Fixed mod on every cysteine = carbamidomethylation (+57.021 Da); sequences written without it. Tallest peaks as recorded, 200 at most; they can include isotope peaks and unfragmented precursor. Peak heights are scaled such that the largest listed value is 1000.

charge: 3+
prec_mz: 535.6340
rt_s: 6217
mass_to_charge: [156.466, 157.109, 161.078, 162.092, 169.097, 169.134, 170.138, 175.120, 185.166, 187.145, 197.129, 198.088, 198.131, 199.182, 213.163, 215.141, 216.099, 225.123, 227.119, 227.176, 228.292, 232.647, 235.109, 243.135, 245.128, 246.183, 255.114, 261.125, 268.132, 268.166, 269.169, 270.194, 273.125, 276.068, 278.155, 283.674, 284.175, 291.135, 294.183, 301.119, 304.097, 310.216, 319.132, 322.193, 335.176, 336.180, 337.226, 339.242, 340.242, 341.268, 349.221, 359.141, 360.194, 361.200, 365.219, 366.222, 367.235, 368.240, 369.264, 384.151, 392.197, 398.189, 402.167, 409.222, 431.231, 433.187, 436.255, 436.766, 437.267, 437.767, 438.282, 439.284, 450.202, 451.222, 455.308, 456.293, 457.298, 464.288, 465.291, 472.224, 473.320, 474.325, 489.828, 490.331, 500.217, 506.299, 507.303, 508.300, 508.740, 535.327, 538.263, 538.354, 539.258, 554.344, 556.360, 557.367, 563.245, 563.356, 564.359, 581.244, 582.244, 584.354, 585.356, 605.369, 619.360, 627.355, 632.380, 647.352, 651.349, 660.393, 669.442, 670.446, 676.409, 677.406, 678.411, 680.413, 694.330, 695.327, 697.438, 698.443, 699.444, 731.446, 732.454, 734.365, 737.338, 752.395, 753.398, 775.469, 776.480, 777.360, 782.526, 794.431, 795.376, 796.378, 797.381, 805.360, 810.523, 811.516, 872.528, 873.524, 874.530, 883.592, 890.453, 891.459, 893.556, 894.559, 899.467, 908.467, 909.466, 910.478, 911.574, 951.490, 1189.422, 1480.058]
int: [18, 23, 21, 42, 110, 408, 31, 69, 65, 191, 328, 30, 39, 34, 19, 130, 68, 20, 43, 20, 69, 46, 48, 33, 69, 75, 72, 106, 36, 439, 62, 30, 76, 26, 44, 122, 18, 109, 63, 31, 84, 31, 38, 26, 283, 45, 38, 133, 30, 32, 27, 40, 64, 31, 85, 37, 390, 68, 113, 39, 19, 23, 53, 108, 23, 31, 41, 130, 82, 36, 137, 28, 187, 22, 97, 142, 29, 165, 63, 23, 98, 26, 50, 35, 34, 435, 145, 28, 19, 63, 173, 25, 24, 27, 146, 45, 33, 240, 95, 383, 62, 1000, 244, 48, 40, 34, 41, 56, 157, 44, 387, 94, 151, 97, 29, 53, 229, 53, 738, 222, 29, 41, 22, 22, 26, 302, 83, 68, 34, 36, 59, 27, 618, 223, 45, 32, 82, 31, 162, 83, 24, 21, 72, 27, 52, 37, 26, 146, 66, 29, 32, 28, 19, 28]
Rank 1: RIVSQLLTLMDGMK (confidence 99%)
Modifications: none
Elemental formula: C69H125N19O20S2
Cleavages seen: 11 of 13
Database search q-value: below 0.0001
Species: Bombyx mori
Assignments: 261.125 = y2-NH3 | 270.194 = b2 | 278.155 = y2 | 283.674 = b5-H2O++ | 284.175 = b5-H2O++ isotope | 304.097 = internal MDG | 335.176 = y3 | 336.180 = y3 isotope | 341.268 = a3 | 349.221 = b6++ | 369.264 = b3 | 398.189 = y7++ | 438.282 = b4-H2O | 439.284 = b4-H2O isotope | 450.202 = y4 | 456.293 = b4 | 457.298 = b4 isotope | 556.360 = a5 | 557.367 = a5 isotope | 581.244 = y5 | 582.244 = y5 isotope | 584.354 = b5 | 585.356 = b5 isotope | 627.355 = b11-NH3++ | 669.442 = a6 | 670.446 = a6 isotope | 680.413 = b6-NH3 | 694.330 = y6 | 697.438 = b6 | 698.443 = b6 isotope | 699.444 = b6 2nd isotope | 777.360 = y7-H2O | 782.526 = a7 | 795.376 = y7 | 796.378 = y7 isotope | 797.381 = y7 2nd isotope | 810.523 = b7 | 890.453 = y8-H2O | 891.459 = y8-H2O isotope | 893.556 = b8-H2O | 894.559 = b8-H2O isotope | 908.467 = y8 | 909.466 = y8 isotope | 911.574 = b8

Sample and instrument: Biological source: Bombyx mori. Sample details: material: whole animal; time: pupa, day 3 post-pupation; stage: pupa. The proteins were cleaved with trypsin. The instrument was Orbitrap Exploris 480, and the fragmentation method was HCD.